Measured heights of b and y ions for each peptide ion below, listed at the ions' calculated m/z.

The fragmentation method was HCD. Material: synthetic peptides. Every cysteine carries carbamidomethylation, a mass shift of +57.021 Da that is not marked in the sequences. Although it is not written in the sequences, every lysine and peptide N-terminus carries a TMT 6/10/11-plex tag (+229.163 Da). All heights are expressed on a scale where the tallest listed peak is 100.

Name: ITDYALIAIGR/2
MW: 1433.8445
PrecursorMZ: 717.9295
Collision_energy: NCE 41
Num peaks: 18
175.1190 56 y(1)
232.1404 19 y(2)
343.2543 41 b(1)
345.2245 13 y(3)
416.2616 21 y(4)
444.3019 11 b(2)
529.3456 12 y(5)
559.3289 74 b(3)
642.4297 10 y(6)
713.4669 13 y(7)
722.3922 42 b(4)
793.4293 100 b(5)
876.5302 80 y(8)
906.5134 72 b(6)
991.5571 12 y(9)
1019.5975 15 b(7)
1090.6345 9 b(8)
1092.6047 31 y(10)

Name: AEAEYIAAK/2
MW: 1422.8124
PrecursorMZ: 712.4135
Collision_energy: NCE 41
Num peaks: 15
301.2073 42 b(1)
376.2757 53 y(1)
430.2499 68 b(2)
447.3128 45 y(2)
501.2870 35 b(3)
518.3500 59 y(3)
630.3297 100 b(4)
631.4340 21 y(4)
793.3929 75 b(5)
906.4770 33 b(6)
923.5400 7 y(6)
977.5141 22 b(7)
994.5771 8 y(7)
1048.5513 7 b(8)
1123.6196 4 y(8)

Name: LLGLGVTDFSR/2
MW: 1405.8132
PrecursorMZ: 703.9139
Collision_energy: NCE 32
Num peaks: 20
175.1190 23 y(1)
262.1510 4 y(2)
343.2543 56 b(1)
409.2194 100 y(3)
456.3383 33 b(2)
513.3598 18 b(3)
524.2463 4 y(4)
625.2940 5 y(5)
626.4438 20 b(4)
683.4653 22 b(5)
724.3624 3 y(6)
781.3839 19 y(7)
782.5338 17 b(6)
883.5814 7 b(7)
894.4680 7 y(8)
951.4894 34 y(9)
998.6083 58 b(8)
1064.5735 40 y(10)
1145.6768 5 b(9)
1232.7089 7 b(10)